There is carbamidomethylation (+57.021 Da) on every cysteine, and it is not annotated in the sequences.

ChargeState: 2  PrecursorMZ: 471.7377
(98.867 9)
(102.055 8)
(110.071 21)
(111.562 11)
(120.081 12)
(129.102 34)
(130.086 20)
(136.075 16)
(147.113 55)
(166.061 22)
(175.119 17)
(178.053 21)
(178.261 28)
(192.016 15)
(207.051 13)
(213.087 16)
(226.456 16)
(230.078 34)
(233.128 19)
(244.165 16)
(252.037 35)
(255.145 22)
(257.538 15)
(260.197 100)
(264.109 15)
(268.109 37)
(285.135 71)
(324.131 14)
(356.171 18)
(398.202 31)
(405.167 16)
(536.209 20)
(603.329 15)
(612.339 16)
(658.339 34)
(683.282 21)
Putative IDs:
- FHADPDLK (confidence 0.95)
Monoisotopic mass: 941.4607 Da; Mass error: +0.2 ppm; Matched intensity: 51%; Bond coverage: 5 of 7; Protein match: Nuclear RNA export factor 1 (sbr, Q9U1H9); Order taken from the database: D4-D6
Fragment ions: 147.11 -> y1+; 260.20 -> y2+; 658.34 -> y6+; 398.20 -> y7++; 285.14 -> b2+; 356.17 -> b3+; 683.28 -> b6+; 129.10 -> y1-H2O+; 130.09 -> y1-NH3+; 213.09 -> int(DP); 324.13 -> int(HAD); 110.07 -> immonium H; 120.08 -> immonium F

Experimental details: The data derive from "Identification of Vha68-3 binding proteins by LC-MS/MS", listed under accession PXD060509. Biological source: Drosophila melanogaster. HA-tag immunoprecipitation from transfected S2 cells; SDS-PAGE, in-gel trypsin digestion, StageTip desalting; Easy-nLC 1200 C18 nanoLC, Orbitrap Fusion Lumos DDA with HCD; label-free quantification. Experimental condition: strain: S2 cell line; material: cells; extract: anti-HA immunoprecipitate, in-gel digest. Cleaved with trypsin. Which instrument? Orbitrap Fusion Lumos. Processing: isotope clusters collapsed and converted to charge 1; other peaks left as measured.